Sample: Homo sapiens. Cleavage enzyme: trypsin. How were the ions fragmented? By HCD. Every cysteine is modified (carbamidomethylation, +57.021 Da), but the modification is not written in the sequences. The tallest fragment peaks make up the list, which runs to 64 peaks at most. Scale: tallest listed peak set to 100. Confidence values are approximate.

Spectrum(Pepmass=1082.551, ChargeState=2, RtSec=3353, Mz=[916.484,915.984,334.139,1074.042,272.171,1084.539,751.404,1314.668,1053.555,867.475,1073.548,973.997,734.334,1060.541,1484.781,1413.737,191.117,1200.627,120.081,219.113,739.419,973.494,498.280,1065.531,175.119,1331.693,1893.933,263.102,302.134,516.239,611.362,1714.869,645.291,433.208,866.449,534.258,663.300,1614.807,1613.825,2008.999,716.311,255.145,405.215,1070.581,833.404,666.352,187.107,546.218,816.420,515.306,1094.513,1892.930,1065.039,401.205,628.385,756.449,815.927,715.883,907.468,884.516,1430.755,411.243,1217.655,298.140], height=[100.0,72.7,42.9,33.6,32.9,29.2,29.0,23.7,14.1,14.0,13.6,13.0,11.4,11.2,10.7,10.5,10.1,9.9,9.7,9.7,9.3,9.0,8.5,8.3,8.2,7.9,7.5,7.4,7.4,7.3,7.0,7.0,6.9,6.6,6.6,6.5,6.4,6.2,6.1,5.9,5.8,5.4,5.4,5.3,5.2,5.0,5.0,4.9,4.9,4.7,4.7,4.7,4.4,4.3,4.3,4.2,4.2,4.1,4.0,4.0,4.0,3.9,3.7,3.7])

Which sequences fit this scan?
1) AFDVTEAVNFWQQLSRPR (confidence 99%)

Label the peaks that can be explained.
916.484 (y15^2 iso1) | 915.984 (y15^2) | 334.139 (b3) | 1074.042 (prec-NH3^2) | 272.171 (y2) | 751.404 (y12^2) | 1314.668 (y10-NH3) | 1053.555 (y8-NH3) | 867.475 (y7-NH3) | 1073.548 (prec-H2O^2) | 973.997 (y16^2 iso1) | 734.334 (b7) | 1484.781 (y12-NH3) | 1413.737 (y11-NH3) | 191.117 (a2) | 1200.627 (y9-NH3) | 120.081 (immonium F) | 219.113 (b2) | 739.419 (y6-NH3) | 973.494 (y16^2) | 498.280 (y4-NH3) | 175.119 (y1) | 1331.693 (y10) | 1893.933 (b16 iso1) | 263.102 (int(FD)) | 302.134 (int(TEA)) | 611.362 (y5-NH3) | 1714.869 (y14-NH3) | 645.291 (b6-H2O) | 433.208 (b4) | 866.449 (y14^2) | 534.258 (b5) | 663.300 (b6) | 1613.825 (y13-NH3) | 255.145 (y2-NH3) | 405.215 (a4) | 1070.581 (y8) | 833.404 (b8) | 666.352 (y10^2) | 515.306 (y4) | 1094.513 (b10) | 1892.930 (b16) | 401.205 (int(VTEA)) | 628.385 (y5) | 756.449 (y6) | 815.927 (y13^2) | 715.883 (y11^2) | 907.468 (y15-NH3^2) | 1430.755 (y11) | 411.243 (y3-NH3) | 1217.655 (y9)

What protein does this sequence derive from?
Left-right determination factor 1 (LEFTY1, O75610), residues 177 to 194 (shared; other genes: 1).